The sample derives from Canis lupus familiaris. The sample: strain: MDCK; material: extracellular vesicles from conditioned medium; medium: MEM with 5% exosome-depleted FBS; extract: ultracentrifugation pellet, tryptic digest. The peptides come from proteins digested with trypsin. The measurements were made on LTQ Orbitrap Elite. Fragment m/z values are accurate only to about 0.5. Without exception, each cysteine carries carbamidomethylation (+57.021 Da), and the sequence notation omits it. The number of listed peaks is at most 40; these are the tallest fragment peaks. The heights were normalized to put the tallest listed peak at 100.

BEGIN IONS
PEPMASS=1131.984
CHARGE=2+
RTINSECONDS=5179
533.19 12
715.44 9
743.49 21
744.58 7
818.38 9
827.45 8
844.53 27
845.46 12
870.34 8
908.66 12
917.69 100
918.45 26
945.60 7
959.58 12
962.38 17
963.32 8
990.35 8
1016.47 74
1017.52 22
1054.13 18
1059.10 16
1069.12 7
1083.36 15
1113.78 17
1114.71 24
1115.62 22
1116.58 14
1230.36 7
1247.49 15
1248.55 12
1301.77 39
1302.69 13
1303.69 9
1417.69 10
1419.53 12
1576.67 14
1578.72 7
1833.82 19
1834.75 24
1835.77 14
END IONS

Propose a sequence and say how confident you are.
VGSGEPCCDWVGDEGAGHFVK
Conf.: secure
Lower-ranked matches: -

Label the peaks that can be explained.
715.44 → y7
827.45 → y8-NH3
844.53 → y8
845.46 → y8 M+1
908.66 → y16-H2O 2+
917.69 → y16 2+
959.58 → y9
962.38 → b9
963.32 → b9 M+1
1016.47 → y10
1017.52 → y10 M+1
1054.13 → y19 2+
1059.10 → b20 2+
1115.62 → y11
1116.58 → y11 M+1
1247.49 → b11
1248.55 → b11 M+1
1301.77 → y12
1302.69 → y12 M+1
1419.53 → b13
1576.67 → y14
1833.82 → y16
1834.75 → y16 M+1

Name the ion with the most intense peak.
mz=917.69; ion=y16 2+; description=the last 16 residues (PCCDWVGDEGAGHFVK), charge 2+

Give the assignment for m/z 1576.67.
For m/z 1576.67, the assignment is y14: the last 14 residues (CDWVGDEGAGHFVK), charge 1+.

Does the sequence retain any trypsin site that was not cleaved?
Zero missed sites.